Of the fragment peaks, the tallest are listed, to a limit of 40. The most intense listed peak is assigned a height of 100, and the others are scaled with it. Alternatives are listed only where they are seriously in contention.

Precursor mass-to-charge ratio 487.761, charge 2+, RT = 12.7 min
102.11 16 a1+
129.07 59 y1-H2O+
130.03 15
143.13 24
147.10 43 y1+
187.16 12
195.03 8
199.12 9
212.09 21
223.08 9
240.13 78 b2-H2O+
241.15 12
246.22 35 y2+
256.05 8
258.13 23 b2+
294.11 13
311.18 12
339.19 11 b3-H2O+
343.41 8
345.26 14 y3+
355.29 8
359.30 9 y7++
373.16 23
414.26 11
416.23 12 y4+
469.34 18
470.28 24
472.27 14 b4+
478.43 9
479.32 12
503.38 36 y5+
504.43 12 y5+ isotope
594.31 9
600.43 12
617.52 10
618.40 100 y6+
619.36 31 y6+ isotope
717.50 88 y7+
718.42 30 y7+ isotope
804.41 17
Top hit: EQVDSAVVK (99%)
Formula: C41H71N11O16; Theoretical neutral mass: 973.5080 Da; Explained intensity: 67%; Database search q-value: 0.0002; Species: Ruminiclostridium cellulolyticum

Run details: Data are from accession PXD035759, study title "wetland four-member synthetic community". Recorded for this sample: organism: Ruminiclostridium cellulolyticum + Desulfovibrio vulgaris + Methanospirillum hungatei + Methanosaeta concilii; strain: H10 + Hildenborough + JF-1 + GP6; material: cells (quad-culture cell pellet); medium: modified VM medium with 10 g/L cellulose. Proteins were cut into peptides with trypsin. Acquisition details: instrument LTQ Orbitrap Elite, fragmentation HCD. Fragments were measured at unit resolution, so match them within 0.5 m/z.